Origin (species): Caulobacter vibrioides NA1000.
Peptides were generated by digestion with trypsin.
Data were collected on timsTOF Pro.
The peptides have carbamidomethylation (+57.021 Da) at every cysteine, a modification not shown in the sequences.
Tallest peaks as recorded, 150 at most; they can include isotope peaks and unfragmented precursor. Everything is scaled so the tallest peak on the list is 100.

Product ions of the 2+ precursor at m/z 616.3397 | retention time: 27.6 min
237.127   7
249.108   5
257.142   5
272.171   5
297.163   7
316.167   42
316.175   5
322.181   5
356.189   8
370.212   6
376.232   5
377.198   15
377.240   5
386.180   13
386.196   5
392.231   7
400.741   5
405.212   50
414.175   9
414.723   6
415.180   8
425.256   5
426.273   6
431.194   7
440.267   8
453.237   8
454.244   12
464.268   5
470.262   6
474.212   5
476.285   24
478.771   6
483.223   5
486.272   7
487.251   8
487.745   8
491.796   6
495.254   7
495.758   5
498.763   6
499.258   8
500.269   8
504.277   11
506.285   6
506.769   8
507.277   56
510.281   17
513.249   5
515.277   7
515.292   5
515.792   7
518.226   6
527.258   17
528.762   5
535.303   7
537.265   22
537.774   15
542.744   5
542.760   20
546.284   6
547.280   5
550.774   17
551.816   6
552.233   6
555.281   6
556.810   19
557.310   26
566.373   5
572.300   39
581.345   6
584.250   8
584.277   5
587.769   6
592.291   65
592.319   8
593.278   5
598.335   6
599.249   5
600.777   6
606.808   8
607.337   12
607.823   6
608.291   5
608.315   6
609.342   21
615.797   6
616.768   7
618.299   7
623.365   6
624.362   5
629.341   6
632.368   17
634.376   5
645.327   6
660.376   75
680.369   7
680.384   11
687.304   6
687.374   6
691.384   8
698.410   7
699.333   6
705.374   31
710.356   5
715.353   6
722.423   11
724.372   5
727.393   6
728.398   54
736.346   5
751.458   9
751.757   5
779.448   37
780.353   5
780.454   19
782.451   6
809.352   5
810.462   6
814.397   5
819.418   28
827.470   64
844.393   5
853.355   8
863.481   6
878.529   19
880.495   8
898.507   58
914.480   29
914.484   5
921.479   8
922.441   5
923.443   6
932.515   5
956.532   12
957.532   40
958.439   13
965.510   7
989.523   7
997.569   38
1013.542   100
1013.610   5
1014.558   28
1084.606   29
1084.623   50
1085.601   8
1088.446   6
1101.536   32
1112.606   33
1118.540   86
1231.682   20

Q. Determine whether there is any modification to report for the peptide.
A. No, nothing to report.

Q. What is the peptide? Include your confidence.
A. FSVAVRPAQGVT (99%)

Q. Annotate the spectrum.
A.
| m/z | ion |
|---|---|
| 572.30 | y6 |
| 728.40 | y7 |
| 827.47 | y8 |
| 898.51 | y9 |
| 997.57 | y10 |
| 1084.61 | y11 |
| 405.21 | b4 |
| 504.28 | b5 |
| 660.38 | b6 |
| 956.53 | b9 |
| 478.77 | b9++ |
| 1013.54 | b10 |
| 507.28 | b10++ |
| 1112.61 | b11 |
| 556.81 | b11++ |
| 386.20 | y4-H2O |
| 555.28 | y6-NH3 |
| 356.19 | y7-NH3++ |
| 880.50 | y9-H2O |
| 316.17 | b3-H2O |
| 486.27 | b5-H2O |
| 322.18 | b6-NH3++ |
| 370.21 | b7-H2O++ |
| 810.46 | b8-H2O |
| 470.26 | b9-NH3++ |
| 498.76 | b10-NH3++ |
| 476.29 | a5 |
| 1084.62 | a11 |
| 607.34 | p-H2O++ |
| 607.82 | p-NH3++ |
| 557.31 | b11++ iso1 |
| 1085.60 | y11 iso1 |

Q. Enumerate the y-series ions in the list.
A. y6, y7, y8, y9, y10 and y11.